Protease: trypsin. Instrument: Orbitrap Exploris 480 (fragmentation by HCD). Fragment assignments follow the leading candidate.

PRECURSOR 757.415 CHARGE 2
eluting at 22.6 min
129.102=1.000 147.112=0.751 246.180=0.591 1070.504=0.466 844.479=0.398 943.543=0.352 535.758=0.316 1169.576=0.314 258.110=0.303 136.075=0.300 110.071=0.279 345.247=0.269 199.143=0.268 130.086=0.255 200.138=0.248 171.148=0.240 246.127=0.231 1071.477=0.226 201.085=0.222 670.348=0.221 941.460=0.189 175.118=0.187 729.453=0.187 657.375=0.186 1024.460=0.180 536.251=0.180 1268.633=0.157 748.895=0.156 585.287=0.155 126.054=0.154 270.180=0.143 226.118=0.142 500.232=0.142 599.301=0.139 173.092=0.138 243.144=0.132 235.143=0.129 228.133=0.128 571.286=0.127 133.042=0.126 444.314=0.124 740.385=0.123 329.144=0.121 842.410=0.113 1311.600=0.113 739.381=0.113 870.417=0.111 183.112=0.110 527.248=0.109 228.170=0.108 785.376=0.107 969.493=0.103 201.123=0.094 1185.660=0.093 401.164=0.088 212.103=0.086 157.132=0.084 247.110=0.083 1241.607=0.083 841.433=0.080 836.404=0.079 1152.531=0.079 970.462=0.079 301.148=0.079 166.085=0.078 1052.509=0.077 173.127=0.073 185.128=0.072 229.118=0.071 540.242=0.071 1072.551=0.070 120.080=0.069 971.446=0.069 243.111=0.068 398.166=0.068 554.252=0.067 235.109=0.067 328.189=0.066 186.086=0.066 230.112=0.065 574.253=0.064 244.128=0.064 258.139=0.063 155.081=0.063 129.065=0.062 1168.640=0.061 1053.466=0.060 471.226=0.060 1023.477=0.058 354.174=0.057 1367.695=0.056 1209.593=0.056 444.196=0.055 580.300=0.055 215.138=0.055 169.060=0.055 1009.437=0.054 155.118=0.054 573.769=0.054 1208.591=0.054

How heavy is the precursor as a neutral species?
It comes to 1512.815 Da, via (m/z − 1.00728) × 2.

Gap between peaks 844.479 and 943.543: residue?
Gap of 99.064 observed, consistent with residue mass 99.068 for valine (V).

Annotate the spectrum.
147.112: y1
729.453: y7
844.479: y8
943.543: y9
1185.660: y11
657.375: y13++
201.085: b2
258.110: b3
329.144: b4
571.286: b6
670.348: b7
785.376: b8
842.410: b9
1367.695: b14
129.102: y1-H2O
130.086: y1-NH3
1168.640: y11-NH3
554.252: b6-NH3
1024.460: b11-H2O
173.092: a2
230.112: a3
301.148: a4
748.895: p-NH3++

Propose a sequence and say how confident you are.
{"AEGANKVDGAEVIIK": "99%"}